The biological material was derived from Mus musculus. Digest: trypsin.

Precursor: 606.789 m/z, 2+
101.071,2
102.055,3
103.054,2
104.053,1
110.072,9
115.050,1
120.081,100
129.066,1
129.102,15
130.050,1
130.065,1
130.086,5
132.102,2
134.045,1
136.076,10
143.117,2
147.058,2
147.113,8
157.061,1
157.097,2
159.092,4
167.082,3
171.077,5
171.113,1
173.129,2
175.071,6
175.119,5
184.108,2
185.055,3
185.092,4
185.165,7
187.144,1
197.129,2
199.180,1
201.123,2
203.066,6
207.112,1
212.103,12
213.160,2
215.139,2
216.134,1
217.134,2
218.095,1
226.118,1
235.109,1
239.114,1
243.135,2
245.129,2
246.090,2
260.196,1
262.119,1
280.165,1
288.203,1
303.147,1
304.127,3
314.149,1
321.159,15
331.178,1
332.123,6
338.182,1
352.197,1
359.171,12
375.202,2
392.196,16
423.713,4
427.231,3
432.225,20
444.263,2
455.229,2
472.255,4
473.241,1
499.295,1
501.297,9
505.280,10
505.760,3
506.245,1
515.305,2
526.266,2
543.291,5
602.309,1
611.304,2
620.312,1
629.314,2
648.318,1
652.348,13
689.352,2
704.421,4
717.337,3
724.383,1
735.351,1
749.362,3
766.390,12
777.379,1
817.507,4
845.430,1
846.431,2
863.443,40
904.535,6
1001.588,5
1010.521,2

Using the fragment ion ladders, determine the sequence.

Charge 2+ and m/z 606.789 put the neutral mass of the precursor at 1211.563 Da.

We read the y series from the C-terminus, starting from water plus a proton (19.018):
y1 147.113: +128.095 = K
y 321.159: +174.046 = perhaps S + S
y 392.196: +71.037 = A
y 505.280: +113.084 = L/I
y 652.348: +147.068 = F
y 766.390: +114.042 = N
y 863.443: +97.053 = P
y 1010.521: +147.078 = F
Subtract the last y ion from the whole peptide (MH+): 202.05 = a gap (could be D + S, in either order)

Reading, N- to C-terminus: [202.05]FPNFLA[174.046]K (unresolved stretches are given as masses). L stands for leucine or isoleucine, which have the same mass.

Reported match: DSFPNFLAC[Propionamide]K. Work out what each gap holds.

Gap 202.05 -> DS (202.059)
Gap 174.046 -> C[Propionamide] (174.046)
The peptide's calculated mass is 1211.564 Da.

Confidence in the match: 0.90
Explained peaks: 120.081 -> Imm-F, 863.443 -> y7, 432.225 -> y7(2+), 392.196 -> y3, 321.159 -> y2, 129.102 -> y1-18, 652.348 -> y5, 359.171 -> internal-FPN, 212.103 -> internal-PN, 766.390 -> y6, 505.280 -> y4, 147.113 -> y1, 332.123 -> b3-18, 203.066 -> b2, 175.071 -> a2, 543.291 -> internal-PNFLA, 130.086 -> y1-17, 472.255 -> internal-PNFL, 423.713 -> y7-17(2+), 185.055 -> b2-18, 505.760 -> y8(2+), 749.362 -> y6-17, 717.337 -> internal-PNFLAC[Propionamide], 217.134 -> internal-FP-28, 184.108 -> internal-PN-28, 1010.521 -> y8, 245.129 -> internal-FP, 246.090 -> internal-AC[Propionamide], 375.202 -> internal-NFL, 506.245 -> internal-FLAC[Propionamide], 235.109 -> internal-SF, 207.112 -> internal-SF-28, 218.095 -> internal-AC[Propionamide]-28, 262.119 -> internal-NF, 303.147 -> y2-18